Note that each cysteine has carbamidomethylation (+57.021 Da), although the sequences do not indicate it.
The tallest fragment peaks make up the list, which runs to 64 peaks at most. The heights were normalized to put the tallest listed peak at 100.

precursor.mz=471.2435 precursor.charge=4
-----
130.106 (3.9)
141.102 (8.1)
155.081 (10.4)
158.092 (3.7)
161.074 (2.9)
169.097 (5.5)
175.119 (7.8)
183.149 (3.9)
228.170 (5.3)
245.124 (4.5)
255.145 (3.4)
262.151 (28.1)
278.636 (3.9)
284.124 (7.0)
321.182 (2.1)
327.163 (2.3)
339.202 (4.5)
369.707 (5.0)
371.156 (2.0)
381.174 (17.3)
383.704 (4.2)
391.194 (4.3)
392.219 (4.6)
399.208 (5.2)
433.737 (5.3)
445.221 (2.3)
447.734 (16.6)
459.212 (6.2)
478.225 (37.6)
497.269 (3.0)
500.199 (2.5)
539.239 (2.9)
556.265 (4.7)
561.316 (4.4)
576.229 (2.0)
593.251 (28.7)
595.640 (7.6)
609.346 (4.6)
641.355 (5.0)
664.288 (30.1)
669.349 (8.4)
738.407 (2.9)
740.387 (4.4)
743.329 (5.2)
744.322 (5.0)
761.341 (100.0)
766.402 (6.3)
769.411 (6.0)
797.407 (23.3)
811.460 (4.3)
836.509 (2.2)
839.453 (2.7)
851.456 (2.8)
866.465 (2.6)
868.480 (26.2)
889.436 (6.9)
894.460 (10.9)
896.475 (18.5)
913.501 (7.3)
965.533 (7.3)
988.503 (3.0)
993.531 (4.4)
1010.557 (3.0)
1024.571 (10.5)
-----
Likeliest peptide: PGMNRPIQVKPADSESR
Assignment confidence: very high
Elemental formula: C78H132N26O26S
Calculated mass: 1880.9527 Da
Mass error: -4.1 ppm
Explained intensity: 72%
Cleavage: one end was not made by the enzyme
Stretches of unproven order: M3-R5
Assigned peaks: int PA-CO = 141.10 | b2+ = 155.08 | y1-NH3+ = 158.09 | int PA = 169.10 | y1+ = 175.12 | int VK = 228.17 | y2-NH3+ = 245.12 | y2+ = 262.15 | b5++ = 278.64 | int PAD = 284.12 | b6++ = 327.16 | int PIQ = 339.20 | int PADS = 371.16 | y7++ = 381.17 | b7++ = 383.70 | y3+ = 391.19 | y8++ = 445.22 | b8++ = 447.73 | int GMNR = 459.21 | y4+ = 478.23 | b9++ = 497.27 | int PADSE = 500.20 | b5-NH3+ = 539.24 | b5+ = 556.27 | b10++ = 561.32 | y5-NH3+ = 576.23 | y5+ = 593.25 | y16+++ = 595.64 | y6+ = 664.29 | a7+ = 738.41 | y7-H2O+ = 743.33 | y7-NH3+ = 744.32 | y7+ = 761.34 | b7+ = 766.40 | a8+ = 866.47 | y8+ = 889.44 | b8+ = 894.46 | a9+ = 965.53 | y9+ = 988.50 | b9+ = 993.53

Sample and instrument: The sample material stems from Homo sapiens. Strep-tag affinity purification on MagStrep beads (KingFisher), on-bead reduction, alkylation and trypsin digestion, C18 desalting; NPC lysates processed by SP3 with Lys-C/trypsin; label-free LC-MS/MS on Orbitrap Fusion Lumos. The sample was digested using trypsin. The peptide ions were fragmented by HCD.